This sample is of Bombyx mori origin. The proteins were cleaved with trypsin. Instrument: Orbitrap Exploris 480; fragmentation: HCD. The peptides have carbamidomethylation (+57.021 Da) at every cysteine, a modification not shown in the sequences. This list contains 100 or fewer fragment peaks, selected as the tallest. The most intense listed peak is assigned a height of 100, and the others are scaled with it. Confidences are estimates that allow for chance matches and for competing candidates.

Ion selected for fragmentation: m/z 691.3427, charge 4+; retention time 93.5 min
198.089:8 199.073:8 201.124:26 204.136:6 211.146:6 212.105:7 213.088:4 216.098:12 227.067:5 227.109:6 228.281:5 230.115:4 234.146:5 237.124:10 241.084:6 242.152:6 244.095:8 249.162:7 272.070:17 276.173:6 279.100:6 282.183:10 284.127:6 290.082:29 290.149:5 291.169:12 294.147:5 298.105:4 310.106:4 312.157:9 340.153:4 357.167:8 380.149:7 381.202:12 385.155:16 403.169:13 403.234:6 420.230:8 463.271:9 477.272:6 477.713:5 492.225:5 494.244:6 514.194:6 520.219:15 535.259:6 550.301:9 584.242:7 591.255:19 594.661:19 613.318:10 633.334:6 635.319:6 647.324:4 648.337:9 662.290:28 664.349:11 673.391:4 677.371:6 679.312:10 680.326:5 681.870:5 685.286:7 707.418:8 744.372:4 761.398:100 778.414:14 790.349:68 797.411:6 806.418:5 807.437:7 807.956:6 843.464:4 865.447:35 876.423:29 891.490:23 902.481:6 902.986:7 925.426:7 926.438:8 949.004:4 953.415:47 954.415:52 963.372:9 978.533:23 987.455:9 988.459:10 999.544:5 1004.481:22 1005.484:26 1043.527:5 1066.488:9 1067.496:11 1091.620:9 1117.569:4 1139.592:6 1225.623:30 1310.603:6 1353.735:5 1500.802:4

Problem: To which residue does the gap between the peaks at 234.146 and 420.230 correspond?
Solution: The spacing comes out at 186.084. That corresponds to tryptophan (W), residue mass 186.079.

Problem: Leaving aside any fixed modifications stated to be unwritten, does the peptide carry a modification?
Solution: No, none.

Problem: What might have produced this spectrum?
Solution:
- QSEEGATYDPALFKPETHLIDWSK [0.90]

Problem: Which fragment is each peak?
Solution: 198.09 b2-H2O, 199.07 b2-NH3, 216.10 b2, 234.15 y2, 420.23 y3, 535.26 y4, 584.24 b6-H2O, 594.66 y15+++, 613.32 y10++, 648.34 y5, 677.37 y11++, 685.29 b7-H2O, 807.44 y13++, 891.49 y15++, 949.00 y16++, 963.37 b9-H2O, 999.54 y8, 1225.62 y10, 1353.74 y11, 1500.80 y12

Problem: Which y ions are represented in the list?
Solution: y2, y3, y4, y5, y8, y10, y11, y12, y13, y15 and y16.

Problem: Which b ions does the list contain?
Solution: b2.

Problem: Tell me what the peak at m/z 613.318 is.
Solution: The identity of the m/z 613.318 peak is y10++: the last 10 residues (PETHLIDWSK), charge 2+.

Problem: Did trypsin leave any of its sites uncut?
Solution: The peptide contains none.